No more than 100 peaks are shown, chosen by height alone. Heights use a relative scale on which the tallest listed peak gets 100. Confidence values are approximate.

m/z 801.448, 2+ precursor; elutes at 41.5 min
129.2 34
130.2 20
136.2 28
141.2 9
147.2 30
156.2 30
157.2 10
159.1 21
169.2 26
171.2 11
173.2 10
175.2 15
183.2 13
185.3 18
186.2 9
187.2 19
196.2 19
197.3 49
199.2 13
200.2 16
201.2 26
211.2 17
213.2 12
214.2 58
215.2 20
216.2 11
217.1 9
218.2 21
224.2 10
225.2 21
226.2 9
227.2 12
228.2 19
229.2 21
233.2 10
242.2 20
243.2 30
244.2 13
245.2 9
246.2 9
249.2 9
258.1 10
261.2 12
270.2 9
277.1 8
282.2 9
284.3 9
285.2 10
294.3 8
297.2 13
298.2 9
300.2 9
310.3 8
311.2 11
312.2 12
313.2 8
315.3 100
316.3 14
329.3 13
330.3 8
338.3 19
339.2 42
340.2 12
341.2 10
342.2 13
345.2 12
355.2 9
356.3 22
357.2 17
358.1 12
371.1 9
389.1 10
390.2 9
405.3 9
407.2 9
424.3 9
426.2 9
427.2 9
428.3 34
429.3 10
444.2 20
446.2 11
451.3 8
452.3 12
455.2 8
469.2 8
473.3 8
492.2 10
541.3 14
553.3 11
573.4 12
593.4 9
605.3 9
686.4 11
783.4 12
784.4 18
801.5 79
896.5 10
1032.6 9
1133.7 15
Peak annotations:
ion	m/z
y1-H2O	129.2
y1	147.2
y2-H2O	200.2
y2-NH3	201.2
a2	214.2
y2	218.2
b2-H2O	224.2
b2-NH3	225.2
b2	242.2
y3-H2O	297.2
y3	315.3
b3-H2O	338.3
b3-NH3	339.2
b3	356.3
y4	428.3
y4 isotope	429.3
b4-H2O	451.3
b4-NH3	452.3
y5	541.3
b5-NH3	553.3
b8-H2O	896.5
y9	1032.6
y10	1133.7
Best candidate: QINLTSQEFILPAK
Estimated confidence: near certain
Modifications: none
Molecular formula: C73H120N18O22
Theoretical neutral mass: 1600.8825 Da
Explained intensity: 34%
Bonds covered: 9 of 13
From protein: MATH and LRR domain-containing protein PFE0570w (409395, A0A7M7GS72)
Protein's organism: Apis mellifera

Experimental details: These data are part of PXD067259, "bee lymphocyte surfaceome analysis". Material from Apis mellifera was analysed. For digestion, trypsin was used. Spectra were acquired by HCD fragmentation; the instrument was Orbitrap Exploris 240. The fragment scans are low resolution (about ±0.5 m/z).